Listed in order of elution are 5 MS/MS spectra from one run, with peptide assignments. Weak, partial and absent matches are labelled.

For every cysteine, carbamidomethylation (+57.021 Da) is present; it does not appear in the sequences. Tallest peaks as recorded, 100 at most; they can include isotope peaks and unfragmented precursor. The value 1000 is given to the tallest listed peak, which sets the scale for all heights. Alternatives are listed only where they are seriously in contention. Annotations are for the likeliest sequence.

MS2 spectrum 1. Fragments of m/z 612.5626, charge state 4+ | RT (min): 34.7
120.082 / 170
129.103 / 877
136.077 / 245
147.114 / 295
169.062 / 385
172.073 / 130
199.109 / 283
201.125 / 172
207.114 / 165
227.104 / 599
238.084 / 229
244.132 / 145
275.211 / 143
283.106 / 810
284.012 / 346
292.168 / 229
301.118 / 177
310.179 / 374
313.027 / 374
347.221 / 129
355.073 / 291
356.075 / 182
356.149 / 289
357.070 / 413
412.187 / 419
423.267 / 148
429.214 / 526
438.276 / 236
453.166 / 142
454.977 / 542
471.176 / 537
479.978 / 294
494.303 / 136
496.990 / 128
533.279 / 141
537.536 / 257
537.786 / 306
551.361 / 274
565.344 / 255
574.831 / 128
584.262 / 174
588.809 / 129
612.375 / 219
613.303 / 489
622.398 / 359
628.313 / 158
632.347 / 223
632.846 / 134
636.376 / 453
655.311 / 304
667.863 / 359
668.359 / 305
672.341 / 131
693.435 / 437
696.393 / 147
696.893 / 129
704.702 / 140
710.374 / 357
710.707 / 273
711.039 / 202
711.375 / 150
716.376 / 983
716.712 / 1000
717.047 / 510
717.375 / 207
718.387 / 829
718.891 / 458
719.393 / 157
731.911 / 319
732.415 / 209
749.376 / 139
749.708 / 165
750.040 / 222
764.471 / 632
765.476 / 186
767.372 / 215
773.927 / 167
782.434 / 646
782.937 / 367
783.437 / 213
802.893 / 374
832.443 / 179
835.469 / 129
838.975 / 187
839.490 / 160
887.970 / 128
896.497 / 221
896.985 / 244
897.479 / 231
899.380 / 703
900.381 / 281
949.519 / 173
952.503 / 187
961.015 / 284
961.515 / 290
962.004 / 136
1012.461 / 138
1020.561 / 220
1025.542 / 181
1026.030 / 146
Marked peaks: 147.11 [y1], 310.18 [y2], 423.27 [y3], 494.30 [y4], 565.34 [y5], 636.38 [y6], 835.47 [y8], 949.52 [y9], 1020.56 [y10], 574.83 [y11^2], 632.35 [y12^2], 667.86 [y13^2], 718.39 [y14^2], 832.44 [y16^2], 429.21 [b4], 655.31 [b6], 899.38 [b8], 1012.46 [b9], 129.10 [y1-H2O], 292.17 [y2-H2O], 887.97 [y17-H2O^2], 412.19 [b4-NH3], 584.26 [b11-NH3^2], 283.11 [int(EGN-H2O)], 301.12 [int(EGN)], 356.15 [int(PEE)], 471.18 [int(PEED)], 136.08 [imm(Y)], 632.85 [y12^2 13C], 668.36 [y13^2 13C], 718.89 [y14^2 13C], 719.39 [y14^2 13C2], 900.38 [b8 13C]
Peptide: KEGNPEEDLTADKANAQAAALYK
Match probability: 99%
Elemental formula: C104H167N29O39; Calculated mass: 2446.1976 Da

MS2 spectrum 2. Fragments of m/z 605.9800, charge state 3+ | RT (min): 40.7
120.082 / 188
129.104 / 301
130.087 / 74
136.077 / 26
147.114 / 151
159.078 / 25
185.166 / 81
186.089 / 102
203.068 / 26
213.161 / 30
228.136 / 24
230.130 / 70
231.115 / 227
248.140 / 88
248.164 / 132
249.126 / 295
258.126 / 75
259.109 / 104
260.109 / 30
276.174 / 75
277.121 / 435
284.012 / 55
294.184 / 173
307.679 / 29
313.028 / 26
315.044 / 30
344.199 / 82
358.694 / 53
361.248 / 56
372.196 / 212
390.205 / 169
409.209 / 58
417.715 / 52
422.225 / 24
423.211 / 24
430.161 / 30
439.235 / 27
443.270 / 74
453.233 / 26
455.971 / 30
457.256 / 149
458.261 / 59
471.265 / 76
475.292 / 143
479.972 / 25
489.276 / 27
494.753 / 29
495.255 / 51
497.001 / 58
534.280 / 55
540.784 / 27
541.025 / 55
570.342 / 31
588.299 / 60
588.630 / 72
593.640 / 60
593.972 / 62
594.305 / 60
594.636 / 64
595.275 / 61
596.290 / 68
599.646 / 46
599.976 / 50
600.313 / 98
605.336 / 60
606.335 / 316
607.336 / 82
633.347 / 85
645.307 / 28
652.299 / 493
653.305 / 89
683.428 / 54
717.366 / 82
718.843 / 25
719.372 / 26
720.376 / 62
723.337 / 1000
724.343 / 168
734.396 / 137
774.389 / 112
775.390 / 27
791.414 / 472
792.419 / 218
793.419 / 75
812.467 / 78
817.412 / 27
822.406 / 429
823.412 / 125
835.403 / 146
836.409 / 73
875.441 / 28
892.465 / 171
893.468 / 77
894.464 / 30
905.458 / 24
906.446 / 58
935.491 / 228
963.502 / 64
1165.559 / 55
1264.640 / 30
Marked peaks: 147.11 [y1], 294.18 [y2], 409.21 [y3], 595.28 [y5], 652.30 [y6], 723.34 [y7], 822.41 [y8], 935.49 [y9], 734.40 [b6], 129.10 [y1-H2O], 130.09 [y1-NH3], 276.17 [y2-H2O], 774.39 [y14-H2O^2], 717.37 [b6-NH3], 358.69 [b6-H2O^2], 600.31 [prec-NH3^3], 186.09 [int(AGG)], 228.14 [int(VAG)], 372.20 [int(EFL-H2O)], 390.21 [int(EFL)], 489.28 [int(EFLV)], 120.08 [imm(F)], 653.31 [y6 13C], 724.34 [y7 13C], 823.41 [y8 13C]
Peptide: LHPEKEFLVAGGEDFK
Match probability: 90%
Elemental formula: C84H126N20O25; Calculated mass: 1814.9203 Da

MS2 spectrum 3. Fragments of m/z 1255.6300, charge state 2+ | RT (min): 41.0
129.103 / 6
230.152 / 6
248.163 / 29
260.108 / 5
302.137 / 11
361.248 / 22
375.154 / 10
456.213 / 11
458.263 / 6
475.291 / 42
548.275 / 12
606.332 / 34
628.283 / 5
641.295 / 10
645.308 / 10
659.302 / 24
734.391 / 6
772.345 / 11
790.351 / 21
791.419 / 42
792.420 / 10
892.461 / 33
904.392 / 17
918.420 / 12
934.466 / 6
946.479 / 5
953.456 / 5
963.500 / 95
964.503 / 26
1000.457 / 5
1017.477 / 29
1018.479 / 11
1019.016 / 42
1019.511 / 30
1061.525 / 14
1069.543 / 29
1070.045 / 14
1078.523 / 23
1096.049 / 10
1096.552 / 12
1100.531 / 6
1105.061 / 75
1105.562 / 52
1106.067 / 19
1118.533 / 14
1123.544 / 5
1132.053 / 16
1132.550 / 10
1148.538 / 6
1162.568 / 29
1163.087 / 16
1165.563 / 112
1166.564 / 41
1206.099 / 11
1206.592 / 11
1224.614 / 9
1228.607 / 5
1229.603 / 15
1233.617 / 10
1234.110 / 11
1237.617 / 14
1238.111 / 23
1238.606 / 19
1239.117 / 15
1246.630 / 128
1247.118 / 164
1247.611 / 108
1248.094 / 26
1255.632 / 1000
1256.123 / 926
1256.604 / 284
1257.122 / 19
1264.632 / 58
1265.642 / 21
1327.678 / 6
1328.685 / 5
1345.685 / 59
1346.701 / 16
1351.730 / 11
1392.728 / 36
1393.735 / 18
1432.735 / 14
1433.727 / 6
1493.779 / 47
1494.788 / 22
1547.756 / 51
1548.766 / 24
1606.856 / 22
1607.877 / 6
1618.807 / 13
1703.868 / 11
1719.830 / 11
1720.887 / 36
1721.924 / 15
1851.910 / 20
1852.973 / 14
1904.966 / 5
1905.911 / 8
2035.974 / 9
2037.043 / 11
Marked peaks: 248.16 [y2], 361.25 [y3], 475.29 [y4], 606.33 [y5], 734.39 [y6], 791.42 [y7], 892.46 [y8], 963.50 [y9], 1078.52 [y10], 1165.56 [y11], 1264.63 [y12], 1392.73 [y13], 1118.53 [b11], 1246.63 [b12], 1345.69 [b13], 1432.74 [b14], 1547.76 [b15], 1618.81 [b16], 1719.83 [b17], 1904.97 [b19], 2035.97 [b20], 1132.05 [b22^2], 129.10 [y1-H2O], 230.15 [y2-H2O], 458.26 [y4-NH3], 946.48 [y9-NH3], 1148.54 [y11-NH3], 1721.92 [y16-H2O], 1100.53 [b11-H2O], 1229.60 [b12-NH3], 1327.68 [b13-H2O], 1255.63 [prec^2], 260.11 [int(QM)], 302.14 [int(VSD)], 375.15 [int(SDAT)], 792.42 [y7 13C], 964.50 [y9 13C], 1132.55 [b22^2 13C], 1166.56 [y11 13C], 1256.12 [prec^2 13C], 1265.64 [y12 13C], 1328.69 [b13-H2O 13C], 1393.74 [y13 13C], 1433.73 [b14 13C], 1548.77 [b15 13C]
Peptide: DKANAQ[Deamidated]AAALYKVSDATGQMNLTK
Match probability: 50%
Alternative assignments: DKAN[Deamidated]AQAAALYKVSDATGQMNLTK (35%)

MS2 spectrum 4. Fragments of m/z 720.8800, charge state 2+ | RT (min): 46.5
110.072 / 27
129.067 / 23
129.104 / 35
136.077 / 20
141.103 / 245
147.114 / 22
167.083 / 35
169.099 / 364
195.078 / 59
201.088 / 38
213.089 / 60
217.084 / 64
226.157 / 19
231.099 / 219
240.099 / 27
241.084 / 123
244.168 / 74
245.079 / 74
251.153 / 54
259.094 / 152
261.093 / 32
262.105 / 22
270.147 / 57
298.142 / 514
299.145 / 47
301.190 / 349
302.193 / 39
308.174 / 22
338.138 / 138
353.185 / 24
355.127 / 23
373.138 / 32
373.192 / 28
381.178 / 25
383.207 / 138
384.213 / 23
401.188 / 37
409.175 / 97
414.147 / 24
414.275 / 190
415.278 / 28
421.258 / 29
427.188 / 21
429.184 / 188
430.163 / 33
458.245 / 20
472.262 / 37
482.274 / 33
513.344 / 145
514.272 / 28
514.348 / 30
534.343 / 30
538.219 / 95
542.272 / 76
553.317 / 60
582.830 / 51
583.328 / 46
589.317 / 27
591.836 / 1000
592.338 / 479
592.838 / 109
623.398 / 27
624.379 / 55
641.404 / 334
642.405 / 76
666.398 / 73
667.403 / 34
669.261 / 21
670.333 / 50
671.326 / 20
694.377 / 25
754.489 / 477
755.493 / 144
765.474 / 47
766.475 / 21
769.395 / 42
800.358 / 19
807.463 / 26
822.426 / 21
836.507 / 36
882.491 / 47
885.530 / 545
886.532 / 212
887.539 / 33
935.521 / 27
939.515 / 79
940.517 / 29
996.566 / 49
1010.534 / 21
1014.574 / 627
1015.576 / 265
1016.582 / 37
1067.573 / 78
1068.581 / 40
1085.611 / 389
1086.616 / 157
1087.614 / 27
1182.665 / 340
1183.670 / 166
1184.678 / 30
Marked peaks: 147.11 [y1], 244.17 [y2], 301.19 [y3], 414.28 [y4], 513.34 [y5], 641.40 [y6], 754.49 [y7], 885.53 [y8], 1014.57 [y9], 1085.61 [y10], 1182.67 [y11], 591.84 [y11^2], 259.09 [b2], 427.19 [b4], 800.36 [b7], 129.10 [y1-H2O], 226.16 [y2-H2O], 624.38 [y6-NH3], 996.57 [y9-H2O], 582.83 [y11-H2O^2], 241.08 [b2-H2O], 338.14 [b3-H2O], 409.18 [b4-H2O], 538.22 [b5-H2O], 669.26 [b6-H2O], 231.10 [a2], 141.10 [int(PA-CO)], 169.10 [int(PA)], 201.09 [int(AE)], 261.09 [int(EM)], 298.14 [int(EPA)], 373.19 [int(MIQ)], 429.18 [int(PAEM)], 472.26 [int(MIQV)], 542.27 [int(PAEMI)], 670.33 [int(PAEMIQ)], 299.15 [int(EPA) 13C], 302.19 [y3 13C], 415.28 [y4 13C], 514.35 [y5 13C], 583.33 [y11-H2O^2 13C], 592.34 [y11^2 13C], 592.84 [y11^2 13C2], 642.41 [y6 13C], 755.49 [y7 13C], 886.53 [y8 13C], 887.54 [y8 13C2], 1015.58 [y9 13C], 1016.58 [y9 13C2], 1086.62 [y10 13C], 1087.61 [y10 13C2], 1183.67 [y11 13C], 1184.68 [y11 13C2]
Peptide: EEPAEMIQVLGPK
Match probability: 99%
Elemental formula: C63H105N15O21S; Calculated mass: 1439.7330 Da

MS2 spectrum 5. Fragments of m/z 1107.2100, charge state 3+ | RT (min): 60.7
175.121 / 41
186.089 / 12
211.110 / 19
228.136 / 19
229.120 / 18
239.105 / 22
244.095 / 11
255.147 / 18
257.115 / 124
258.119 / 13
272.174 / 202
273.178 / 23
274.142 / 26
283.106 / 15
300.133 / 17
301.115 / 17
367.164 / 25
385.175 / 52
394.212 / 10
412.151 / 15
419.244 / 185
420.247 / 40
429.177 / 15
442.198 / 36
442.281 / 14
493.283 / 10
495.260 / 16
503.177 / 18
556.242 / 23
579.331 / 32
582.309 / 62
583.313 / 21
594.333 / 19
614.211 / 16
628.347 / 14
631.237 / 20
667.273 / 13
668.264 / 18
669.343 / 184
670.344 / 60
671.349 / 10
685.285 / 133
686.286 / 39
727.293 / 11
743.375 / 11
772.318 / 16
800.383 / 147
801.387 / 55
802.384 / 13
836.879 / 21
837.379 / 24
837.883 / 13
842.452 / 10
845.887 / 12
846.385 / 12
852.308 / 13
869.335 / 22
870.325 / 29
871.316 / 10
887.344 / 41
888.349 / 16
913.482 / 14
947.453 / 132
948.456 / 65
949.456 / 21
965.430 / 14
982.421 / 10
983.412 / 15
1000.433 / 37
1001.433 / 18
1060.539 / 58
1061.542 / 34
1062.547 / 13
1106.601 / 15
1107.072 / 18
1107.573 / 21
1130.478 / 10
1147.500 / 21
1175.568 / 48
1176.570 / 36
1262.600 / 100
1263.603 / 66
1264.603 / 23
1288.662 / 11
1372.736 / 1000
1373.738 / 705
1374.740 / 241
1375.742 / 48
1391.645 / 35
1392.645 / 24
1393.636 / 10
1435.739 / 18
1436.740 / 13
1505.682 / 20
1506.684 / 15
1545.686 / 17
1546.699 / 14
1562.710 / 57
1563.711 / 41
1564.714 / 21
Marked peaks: 175.12 [y1], 272.17 [y2], 419.24 [y3], 582.31 [y4], 669.34 [y5], 800.38 [y6], 947.45 [y7], 1060.54 [y8], 1175.57 [y9], 1262.60 [y10], 1391.65 [y11], 1505.68 [y12], 1562.71 [y13], 845.89 [y14^2], 255.15 [y2-NH3], 1545.69 [y13-NH3], 836.88 [y14-H2O^2], 837.38 [y14-NH3^2], 283.11 [int(GNE-H2O)], 300.13 [int(QGN)], 301.12 [int(GNE)], 429.18 [int(QGNE)], 273.18 [y2 13C], 420.25 [y3 13C], 583.31 [y4 13C], 670.34 [y5 13C], 671.35 [y5 13C2], 801.39 [y6 13C], 802.38 [y6 13C2], 837.88 [y14-NH3^2 13C], 846.39 [y14^2 13C], 948.46 [y7 13C], 949.46 [y7 13C2], 1061.54 [y8 13C], 1062.55 [y8 13C2], 1176.57 [y9 13C], 1263.60 [y10 13C], 1264.60 [y10 13C2], 1392.65 [y11 13C], 1506.68 [y12 13C], 1546.70 [y13-NH3 13C], 1563.71 [y13 13C], 1564.71 [y13 13C2]
Peptide: NTLLGERPVQHREVQGNESDLFMSYFPR
Match probability: 90%
Elemental formula: C145H223N43O45S; Calculated mass: 3318.6204 Da

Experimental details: The sample analysed here came from Homo sapiens. The method of fragmentation was HCD.